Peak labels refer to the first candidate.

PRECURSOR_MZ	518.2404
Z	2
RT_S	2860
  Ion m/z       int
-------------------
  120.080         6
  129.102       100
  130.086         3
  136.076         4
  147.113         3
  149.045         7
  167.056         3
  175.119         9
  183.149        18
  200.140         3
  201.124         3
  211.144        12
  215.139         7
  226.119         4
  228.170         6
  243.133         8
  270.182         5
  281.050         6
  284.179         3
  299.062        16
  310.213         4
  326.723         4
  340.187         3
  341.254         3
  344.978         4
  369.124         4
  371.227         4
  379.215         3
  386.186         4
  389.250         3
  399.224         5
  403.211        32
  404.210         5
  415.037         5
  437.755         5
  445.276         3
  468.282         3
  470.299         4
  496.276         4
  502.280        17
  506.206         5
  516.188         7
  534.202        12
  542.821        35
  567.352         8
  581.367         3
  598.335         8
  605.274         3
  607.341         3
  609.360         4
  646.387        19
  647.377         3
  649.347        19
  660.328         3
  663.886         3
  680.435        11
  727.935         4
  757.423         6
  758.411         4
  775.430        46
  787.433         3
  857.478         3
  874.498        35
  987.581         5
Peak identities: 175.119 (y1), 403.211 (y3), 502.280 (y4), 649.347 (y5), 534.202 (b4), 386.186 (y3-NH3), 243.133 (y4-NH3++), 369.124 (b3-H2O), 516.188 (b4-H2O), 506.206 (a4), 120.080 (imm. F)
Top candidate: C(pyrocam)DKFVPMR
Certainty: 70%
Neutral mass: 1034.466 Da

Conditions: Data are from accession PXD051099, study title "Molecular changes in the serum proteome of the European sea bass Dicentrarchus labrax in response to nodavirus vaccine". The sample analysed here came from Dicentrarchus labrax. The study characterises the serum proteome of European sea bass by shotgun proteomics and compares serum from fish vaccinated against red-spotted grouper nervous necrosis nodavirus (RGNNV) with serum from unvaccinated fish. The sample: material: blood serum. The sample was digested using trypsin. The peptides were measured on Orbitrap Exploris 480.